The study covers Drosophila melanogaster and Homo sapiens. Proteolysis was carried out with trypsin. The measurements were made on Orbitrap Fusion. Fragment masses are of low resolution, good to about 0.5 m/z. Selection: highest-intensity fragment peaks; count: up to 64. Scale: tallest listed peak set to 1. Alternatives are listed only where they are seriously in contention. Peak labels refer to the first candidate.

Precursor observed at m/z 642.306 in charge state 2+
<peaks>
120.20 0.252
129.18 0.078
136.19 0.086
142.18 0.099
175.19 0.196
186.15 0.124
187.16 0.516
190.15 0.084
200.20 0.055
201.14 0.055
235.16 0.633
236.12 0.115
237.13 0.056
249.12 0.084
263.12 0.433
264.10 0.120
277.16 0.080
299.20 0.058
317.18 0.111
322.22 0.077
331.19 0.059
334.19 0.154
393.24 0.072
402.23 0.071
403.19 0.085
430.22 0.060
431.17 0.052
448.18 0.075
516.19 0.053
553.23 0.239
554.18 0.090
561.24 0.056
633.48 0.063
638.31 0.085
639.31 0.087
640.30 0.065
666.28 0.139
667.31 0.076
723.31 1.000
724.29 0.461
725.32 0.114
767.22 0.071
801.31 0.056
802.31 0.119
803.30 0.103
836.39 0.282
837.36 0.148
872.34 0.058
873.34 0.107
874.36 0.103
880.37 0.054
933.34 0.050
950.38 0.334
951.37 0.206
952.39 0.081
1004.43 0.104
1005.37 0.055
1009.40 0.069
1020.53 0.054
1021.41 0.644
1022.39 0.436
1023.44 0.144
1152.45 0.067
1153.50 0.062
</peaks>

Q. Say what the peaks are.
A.
175.19  y1
322.22  y2
393.24  y3
553.23  y4
666.28  y5
723.31  y6
836.39  y7
950.38  y8
1021.41  y9
1152.45  y10
263.12  b2
334.19  b3
448.18  b4
561.24  b5
933.34  y8-NH3
1004.43  y9-NH3
430.22  b4-H2O
873.34  b8-H2O
235.16  a2
633.48  precursor-H2O++
120.20  imm(F)
554.18  y4 iso1
667.31  y5 iso1
724.29  y6 iso1
837.36  y7 iso1
951.37  y8 iso1
1005.37  y9-NH3 iso1
1022.39  y9 iso1

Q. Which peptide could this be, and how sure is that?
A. MMANLGLC(cam)AFR
Chance of being right: 0.99

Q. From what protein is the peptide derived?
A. Eukaryotic translation initiation factor 3 subunit C (eIF3c, A1ZAX1, Drosophila melanogaster), residues 578 to 588.

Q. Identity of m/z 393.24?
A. At m/z 393.24: y3, corresponding to the last 3 residues (AFR), charge 1+.